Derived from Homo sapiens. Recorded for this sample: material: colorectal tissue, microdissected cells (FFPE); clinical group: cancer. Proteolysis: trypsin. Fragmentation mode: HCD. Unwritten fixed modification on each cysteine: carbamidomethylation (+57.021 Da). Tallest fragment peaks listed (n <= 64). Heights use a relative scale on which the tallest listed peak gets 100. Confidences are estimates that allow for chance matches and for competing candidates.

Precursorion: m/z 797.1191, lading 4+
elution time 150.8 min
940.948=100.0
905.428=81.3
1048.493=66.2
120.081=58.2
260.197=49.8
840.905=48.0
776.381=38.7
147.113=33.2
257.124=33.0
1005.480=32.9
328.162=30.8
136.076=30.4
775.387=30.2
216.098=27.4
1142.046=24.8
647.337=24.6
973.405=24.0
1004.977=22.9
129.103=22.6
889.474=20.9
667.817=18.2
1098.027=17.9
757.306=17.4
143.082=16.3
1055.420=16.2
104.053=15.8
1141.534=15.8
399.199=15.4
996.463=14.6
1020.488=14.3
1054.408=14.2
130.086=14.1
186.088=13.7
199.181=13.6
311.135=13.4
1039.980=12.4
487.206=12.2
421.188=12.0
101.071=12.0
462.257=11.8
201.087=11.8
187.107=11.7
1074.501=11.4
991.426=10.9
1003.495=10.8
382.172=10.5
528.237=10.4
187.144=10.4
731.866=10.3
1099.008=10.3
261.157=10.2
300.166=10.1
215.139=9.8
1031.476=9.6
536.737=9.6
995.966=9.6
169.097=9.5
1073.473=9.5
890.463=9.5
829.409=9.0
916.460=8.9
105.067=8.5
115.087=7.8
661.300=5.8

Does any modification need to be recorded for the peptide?
The answer is no.

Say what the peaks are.
y1: 147.113
y2: 260.197
y4: 462.257
y6: 647.337
y7: 776.381
y13(2+): 731.866
y14(2+): 775.387
y15(2+): 840.905
y16(2+): 905.428
y17(2+): 940.948
y18(2+): 1004.977
y19(2+): 1048.493
y20(2+): 1098.027
y21(2+): 1141.534
b2: 143.082
b3: 257.124
b4: 328.162
b5: 399.199
b6: 528.237
b8: 757.306
y1-18: 129.103
y1-17: 130.086
y18-18(2+): 995.966
y18-17(2+): 996.463
y19-17(2+): 1039.980
b4-17: 311.135
b5-17: 382.172
b10-18: 973.405
a2: 115.087
a4: 300.166
internal SV-18: 169.097
internal AN: 186.088
internal SV: 187.107
internal AE: 201.087
internal SQ: 216.098
immonium Q: 101.071
immonium M: 104.053
immonium F: 120.081
y18(2+) M+1: 1005.480

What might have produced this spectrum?
AANAAENDFSVSQAEMSSRQAMLENASDIK
P(correct): 0.99
Also possible: none

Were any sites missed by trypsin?
Number missed: 1, directly after R19.

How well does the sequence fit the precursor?
The error is +2.3 ppm relative to the theoretical m/z of 797.1173.

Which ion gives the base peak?
The signal at m/z 940.948 corresponds to y17(2+), namely the last 17 residues (AEMSSRQAMLENASDIK), charge 2+.